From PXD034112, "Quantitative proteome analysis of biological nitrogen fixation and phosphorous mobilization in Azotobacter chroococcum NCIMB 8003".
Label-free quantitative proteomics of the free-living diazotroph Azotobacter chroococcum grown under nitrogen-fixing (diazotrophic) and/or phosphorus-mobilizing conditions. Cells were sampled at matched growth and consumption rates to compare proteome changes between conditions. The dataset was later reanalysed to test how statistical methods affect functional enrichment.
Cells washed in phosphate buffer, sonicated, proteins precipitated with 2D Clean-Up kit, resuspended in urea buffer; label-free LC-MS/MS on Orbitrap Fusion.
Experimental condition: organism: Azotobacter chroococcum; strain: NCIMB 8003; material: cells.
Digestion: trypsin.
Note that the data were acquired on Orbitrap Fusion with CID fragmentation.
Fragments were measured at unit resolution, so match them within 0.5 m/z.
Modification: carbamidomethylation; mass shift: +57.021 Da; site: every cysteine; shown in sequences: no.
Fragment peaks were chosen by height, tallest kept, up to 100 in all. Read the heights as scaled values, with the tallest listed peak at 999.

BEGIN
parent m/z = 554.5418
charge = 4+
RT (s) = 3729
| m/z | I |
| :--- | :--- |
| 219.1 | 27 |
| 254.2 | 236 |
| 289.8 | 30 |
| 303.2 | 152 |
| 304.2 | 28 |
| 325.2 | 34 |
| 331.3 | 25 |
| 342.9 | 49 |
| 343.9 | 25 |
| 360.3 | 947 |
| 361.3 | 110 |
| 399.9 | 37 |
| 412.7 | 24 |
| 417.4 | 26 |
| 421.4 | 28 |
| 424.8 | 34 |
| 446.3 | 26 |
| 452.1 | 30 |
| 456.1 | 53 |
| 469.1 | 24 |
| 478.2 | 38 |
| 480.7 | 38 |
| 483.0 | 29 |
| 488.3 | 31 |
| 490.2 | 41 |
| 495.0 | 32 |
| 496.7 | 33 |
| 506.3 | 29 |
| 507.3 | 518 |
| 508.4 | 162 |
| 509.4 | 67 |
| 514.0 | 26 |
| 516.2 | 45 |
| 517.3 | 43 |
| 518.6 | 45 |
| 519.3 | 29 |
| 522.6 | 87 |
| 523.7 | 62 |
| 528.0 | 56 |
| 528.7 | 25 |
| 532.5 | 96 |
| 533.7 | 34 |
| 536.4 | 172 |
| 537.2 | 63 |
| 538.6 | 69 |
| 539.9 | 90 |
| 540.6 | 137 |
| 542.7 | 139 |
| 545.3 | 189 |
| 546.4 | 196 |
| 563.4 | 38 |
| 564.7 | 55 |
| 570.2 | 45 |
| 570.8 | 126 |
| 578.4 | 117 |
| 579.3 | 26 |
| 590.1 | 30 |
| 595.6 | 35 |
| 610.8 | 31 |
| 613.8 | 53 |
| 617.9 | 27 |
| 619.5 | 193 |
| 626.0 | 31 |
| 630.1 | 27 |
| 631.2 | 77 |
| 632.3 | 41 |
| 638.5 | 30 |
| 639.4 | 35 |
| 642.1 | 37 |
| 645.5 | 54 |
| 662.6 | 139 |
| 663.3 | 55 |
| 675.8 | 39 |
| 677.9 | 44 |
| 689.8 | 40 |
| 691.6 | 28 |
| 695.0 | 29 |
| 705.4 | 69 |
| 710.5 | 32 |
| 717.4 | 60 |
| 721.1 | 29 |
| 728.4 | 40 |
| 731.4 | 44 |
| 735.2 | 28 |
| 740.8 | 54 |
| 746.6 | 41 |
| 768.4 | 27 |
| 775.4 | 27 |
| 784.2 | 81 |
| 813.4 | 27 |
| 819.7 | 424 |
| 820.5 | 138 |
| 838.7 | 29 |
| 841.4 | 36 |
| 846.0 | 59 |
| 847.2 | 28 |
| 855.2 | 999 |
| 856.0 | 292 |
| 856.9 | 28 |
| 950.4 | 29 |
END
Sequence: TEGLKQALDKYGFDAAFGGAR 99%
PTMs: none
Formula: C99H151N27O31
Cleavages seen: 8 of 20
Observed mass: 2214.138 Da
Residues the ladder does not order: T1-E2, G3-A7, L8-K10, Y11-D14, G19-R21
Identified fragments: y5++ = 254.2; y3+ = 303.2; y4+ = 360.3; y4+ M+1 = 361.3; y5+ = 507.3; y5+ M+1 = 508.4; b10++ = 542.7; y6+ = 578.4; y6+ M+1 = 579.3; b17+++ = 619.5; y19+++ = 662.6; b7+ = 728.4; b14++ = 784.2; b15++ = 819.7; b16++ = 855.2